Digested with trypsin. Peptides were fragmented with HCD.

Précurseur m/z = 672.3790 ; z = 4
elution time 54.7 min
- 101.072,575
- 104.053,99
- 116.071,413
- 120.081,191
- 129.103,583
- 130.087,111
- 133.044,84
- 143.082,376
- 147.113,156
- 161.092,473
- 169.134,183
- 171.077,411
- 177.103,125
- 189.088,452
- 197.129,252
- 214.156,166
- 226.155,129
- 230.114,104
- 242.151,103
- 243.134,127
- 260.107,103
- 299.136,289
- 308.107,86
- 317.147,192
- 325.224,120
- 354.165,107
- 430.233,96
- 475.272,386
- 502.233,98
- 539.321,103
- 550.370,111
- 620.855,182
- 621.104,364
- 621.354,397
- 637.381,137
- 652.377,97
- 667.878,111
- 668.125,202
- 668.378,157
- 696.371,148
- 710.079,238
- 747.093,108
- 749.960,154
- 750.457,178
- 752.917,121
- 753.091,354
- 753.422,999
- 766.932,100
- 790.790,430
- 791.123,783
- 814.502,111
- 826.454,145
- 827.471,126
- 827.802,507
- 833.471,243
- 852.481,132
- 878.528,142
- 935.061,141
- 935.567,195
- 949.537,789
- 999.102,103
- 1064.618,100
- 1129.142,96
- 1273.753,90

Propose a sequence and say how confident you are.
STQLEMQLEKPKPVKPVTFSTGIK (0.99)

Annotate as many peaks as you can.
101.072  immonium Q
104.053  immonium M
120.081  immonium F
129.103  y1-H2O
130.087  y1-NH3
147.113  y1
161.092  a2
169.134  int PV-CO
171.077  b2-H2O
189.088  b2
197.129  int PV
214.156  int QL-CO
226.155  int KP
230.114  int TQ
242.151  int QL
243.134  int LE
260.107  int MQ
299.136  b3-H2O
317.147  b3
325.224  int KPV
430.233  b4
475.272  y9(2+)
502.233  int QLEM
539.321  y10(2+)
550.370  int PKPVK
637.381  y12(2+)
652.377  y6
667.878  parent-H2O(4+)
668.125  parent-NH3(4+)
668.378  parent-NH3(4+) iso1
710.079  y19(3+)
749.960  y14(2+)
750.457  y14(2+) iso1
753.091  y20(3+)
753.422  y7
790.790  y21(3+)
791.123  y21(3+) iso1
833.471  y22(3+)
852.481  y8
878.528  y16(2+)
935.061  y17(2+)
935.567  y17(2+) iso1
949.537  y9
999.102  y18(2+)
1064.618  y19(2+)
1129.142  y20(2+)
1273.753  y12

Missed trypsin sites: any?
The peptide contains none.